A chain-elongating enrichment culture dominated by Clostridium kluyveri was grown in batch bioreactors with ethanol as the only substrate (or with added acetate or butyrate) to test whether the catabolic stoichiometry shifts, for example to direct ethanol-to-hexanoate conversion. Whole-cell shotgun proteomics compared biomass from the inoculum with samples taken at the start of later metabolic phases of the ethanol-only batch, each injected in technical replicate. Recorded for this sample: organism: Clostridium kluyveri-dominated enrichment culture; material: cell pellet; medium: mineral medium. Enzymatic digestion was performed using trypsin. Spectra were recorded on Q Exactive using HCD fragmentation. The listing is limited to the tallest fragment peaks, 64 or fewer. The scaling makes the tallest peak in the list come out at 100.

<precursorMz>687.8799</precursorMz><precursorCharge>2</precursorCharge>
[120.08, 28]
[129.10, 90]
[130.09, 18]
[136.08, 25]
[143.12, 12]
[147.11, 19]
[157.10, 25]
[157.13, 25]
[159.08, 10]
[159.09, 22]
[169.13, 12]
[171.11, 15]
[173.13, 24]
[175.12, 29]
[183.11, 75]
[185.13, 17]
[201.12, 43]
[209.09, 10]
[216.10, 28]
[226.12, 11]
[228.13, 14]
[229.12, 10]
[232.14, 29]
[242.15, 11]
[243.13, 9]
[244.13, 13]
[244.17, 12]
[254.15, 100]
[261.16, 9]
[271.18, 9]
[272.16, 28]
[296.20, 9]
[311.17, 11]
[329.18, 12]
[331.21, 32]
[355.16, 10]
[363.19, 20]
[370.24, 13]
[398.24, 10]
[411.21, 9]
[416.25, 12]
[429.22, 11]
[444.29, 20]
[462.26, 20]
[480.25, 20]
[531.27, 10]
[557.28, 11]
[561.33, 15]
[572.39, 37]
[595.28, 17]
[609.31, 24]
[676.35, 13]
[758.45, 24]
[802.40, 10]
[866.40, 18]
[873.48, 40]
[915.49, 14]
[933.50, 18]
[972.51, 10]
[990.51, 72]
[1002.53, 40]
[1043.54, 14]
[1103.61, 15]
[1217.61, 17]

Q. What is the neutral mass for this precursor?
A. Neutral mass = 2 × (m/z − 1.00728) = 1373.745 Da.

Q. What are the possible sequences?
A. ISALGGTVDVVSEK (prob. 99%)

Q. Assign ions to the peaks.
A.
- y1+, 147.11
- y3+, 363.19
- y4+, 462.26
- y5+, 561.33
- y6+, 676.35
- y9+, 933.50
- y10+, 990.51
- y11+, 1103.61
- b2+, 201.12
- b3+, 272.16
- y1-H2O+, 129.10
- y1-NH3+, 130.09
- y9-H2O+, 915.49
- y10-H2O+, 972.51
- b2-H2O+, 183.11
- b3-H2O+, 254.15
- a2+, 173.13
- a3+, 244.17
- internal-GGT, 216.10
- internal-LGG, 228.13
- internal-ALG, 242.15
- internal-SALG, 329.18
Probably mixed in: GLVGAIEAADSM(ox)VK, charge 2, m/z 688.86; its peaks: b2+ 171.11, b5+ 398.24, y4+ 480.25, y5+ 595.28, y8+ 866.40